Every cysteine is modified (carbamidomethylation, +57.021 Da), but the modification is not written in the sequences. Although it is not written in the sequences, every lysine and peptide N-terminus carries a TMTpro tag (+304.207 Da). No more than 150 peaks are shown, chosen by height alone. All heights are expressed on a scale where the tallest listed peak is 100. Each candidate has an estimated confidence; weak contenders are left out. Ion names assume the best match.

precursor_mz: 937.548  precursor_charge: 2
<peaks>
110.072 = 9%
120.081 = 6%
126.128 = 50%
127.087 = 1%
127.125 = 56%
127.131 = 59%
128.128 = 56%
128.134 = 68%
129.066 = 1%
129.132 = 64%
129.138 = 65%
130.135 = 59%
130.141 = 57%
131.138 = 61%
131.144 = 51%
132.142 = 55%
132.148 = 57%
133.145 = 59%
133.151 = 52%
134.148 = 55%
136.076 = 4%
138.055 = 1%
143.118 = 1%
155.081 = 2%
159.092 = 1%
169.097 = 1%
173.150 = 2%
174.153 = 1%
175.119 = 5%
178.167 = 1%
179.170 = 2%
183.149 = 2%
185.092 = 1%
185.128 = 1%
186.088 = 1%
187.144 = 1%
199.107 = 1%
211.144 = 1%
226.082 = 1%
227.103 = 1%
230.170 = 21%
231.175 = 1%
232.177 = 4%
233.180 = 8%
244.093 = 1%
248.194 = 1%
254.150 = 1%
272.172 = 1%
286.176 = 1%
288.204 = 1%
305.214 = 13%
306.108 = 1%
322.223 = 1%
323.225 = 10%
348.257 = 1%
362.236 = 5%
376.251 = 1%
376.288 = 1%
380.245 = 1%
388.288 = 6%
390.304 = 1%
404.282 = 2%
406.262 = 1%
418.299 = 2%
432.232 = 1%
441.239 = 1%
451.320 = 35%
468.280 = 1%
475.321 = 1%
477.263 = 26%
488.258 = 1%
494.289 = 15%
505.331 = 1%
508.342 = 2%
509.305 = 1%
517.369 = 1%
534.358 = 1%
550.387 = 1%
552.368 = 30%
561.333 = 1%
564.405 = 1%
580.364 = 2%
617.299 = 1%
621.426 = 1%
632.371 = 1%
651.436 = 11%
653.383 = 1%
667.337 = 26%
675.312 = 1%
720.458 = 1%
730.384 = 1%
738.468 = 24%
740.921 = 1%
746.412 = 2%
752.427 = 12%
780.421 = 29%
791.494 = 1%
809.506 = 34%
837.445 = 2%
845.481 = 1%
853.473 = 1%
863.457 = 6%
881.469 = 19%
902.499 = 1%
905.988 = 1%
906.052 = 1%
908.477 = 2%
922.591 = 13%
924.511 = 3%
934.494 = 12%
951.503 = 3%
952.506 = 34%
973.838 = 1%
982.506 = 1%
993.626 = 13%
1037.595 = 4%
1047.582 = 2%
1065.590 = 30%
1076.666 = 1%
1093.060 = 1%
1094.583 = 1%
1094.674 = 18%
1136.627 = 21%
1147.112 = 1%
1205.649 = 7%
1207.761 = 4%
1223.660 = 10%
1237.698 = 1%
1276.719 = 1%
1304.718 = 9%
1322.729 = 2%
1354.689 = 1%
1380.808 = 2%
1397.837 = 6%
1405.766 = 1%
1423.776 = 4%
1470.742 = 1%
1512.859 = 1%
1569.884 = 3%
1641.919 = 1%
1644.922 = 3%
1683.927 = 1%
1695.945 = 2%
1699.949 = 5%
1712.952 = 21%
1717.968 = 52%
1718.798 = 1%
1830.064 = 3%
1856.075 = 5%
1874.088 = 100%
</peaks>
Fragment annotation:
451.320  y1 +K
552.368  y2 +T
651.436  y3 +V
738.468  y4 +S
809.506  y5 +A
922.591  y6 +I
993.626  y7 +A
1094.674  y8 +T
1207.761  y9 +I
1397.837  y10 +W[+3.9949]
1512.859  y11 +D
362.236  b1 +G
477.263  b2 +D
667.337  b3 +W[+3.9949]
780.421  b4 +I
881.469  b5 +T
952.506  b6 +A
1065.590  b7 +I
1136.627  b8 +A
1223.660  b9 +S
1322.729  b10 +V
1423.776  b11 +T
534.358  y2-H2O
720.458  y4-H2O
791.494  y5-H2O
1076.666  y8-H2O
1380.808  y10-NH3
863.457  b5-H2O
934.494  b6-H2O
1047.582  b7-H2O
1205.649  b9-H2O
1304.718  b10-H2O
1405.766  b11-H2O
752.427  a4
853.473  a5
924.511  a6
1037.595  a7
1874.088  p
185.128  int AI
286.176  int ITA
306.108  int DW[+3.9949]
159.092  imm(W)
305.214  cleaved tag
126.128  reporter
127.125  reporter
127.131  reporter
128.128  reporter
128.134  reporter
129.132  reporter
129.138  reporter
130.135  reporter
130.141  reporter
131.138  reporter
131.144  reporter
132.142  reporter
132.148  reporter
133.145  reporter
133.151  reporter
134.148  reporter
Call: GDW[+3.9949]ITAIASVTK
Estimated probability: 0.90
Calculated mass: 1873.0806 Da
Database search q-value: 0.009
Protein: Titin (TTN, A0A9F5I8Y1)
Residues: 18330-18341
Precursor neutral mass: 1873.081 Da
Order not fixed by the main ion series: none

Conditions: The sample comes from Python bivittatus. Sample conditions: material: heart ventricle tissue; mixed: pooled feeding timepoints (TMT multiplex). The proteins had been digested by trypsin. The data come from Q Exactive HF-X. Peaks come from MaxQuant's processed lists, in which most multiply charged fragments are given as 1+.